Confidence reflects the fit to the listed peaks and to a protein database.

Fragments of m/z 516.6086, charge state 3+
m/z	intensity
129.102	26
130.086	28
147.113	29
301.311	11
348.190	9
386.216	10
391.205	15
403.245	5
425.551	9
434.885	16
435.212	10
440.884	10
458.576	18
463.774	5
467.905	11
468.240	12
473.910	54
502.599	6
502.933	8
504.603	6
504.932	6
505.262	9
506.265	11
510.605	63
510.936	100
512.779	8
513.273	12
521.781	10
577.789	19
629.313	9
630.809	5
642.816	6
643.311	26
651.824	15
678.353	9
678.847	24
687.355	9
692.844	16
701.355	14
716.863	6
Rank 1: VFRPRDRDEMVK
Assignment confidence: 90%
Modified residues: none | Elemental formula: C66H110N22O19S | Precursor mass error: +0.1 ppm | Backbone bonds with an ion: 5 of 11 | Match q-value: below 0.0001 | From protein: Plasma membrane calcium-transporting ATPase 2 (Atp2b2, Q9R0K7) | Residues: 602-613 | Organism: Mus musculus
Peak assignments: [(129.102, "y1-H2O"), (130.086, "y1-NH3"), (147.113, "y1"), (386.216, "b6^2+"), (403.245, "b3"), (506.265, "y4"), (510.605, "parent-H2O^3+"), (510.936, "parent-NH3^3+"), (512.779, "b8-H2O^2+"), (521.781, "b8^2+"), (577.789, "b9-NH3^2+"), (642.816, "b10-H2O^2+"), (643.311, "b10-NH3^2+"), (651.824, "b10^2+"), (692.844, "b11-NH3^2+"), (701.355, "b11^2+")]

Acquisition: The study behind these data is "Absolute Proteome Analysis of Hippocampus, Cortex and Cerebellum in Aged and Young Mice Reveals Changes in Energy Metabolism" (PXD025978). Derived from Mus musculus. Sample conditions: strain: C57BL/10J; extract: SDS lysate, MED FASP LysC and trypsin digest. enzyme=trypsin. For these measurements the instrument was Q Exactive HF and fragmentation was done by HCD.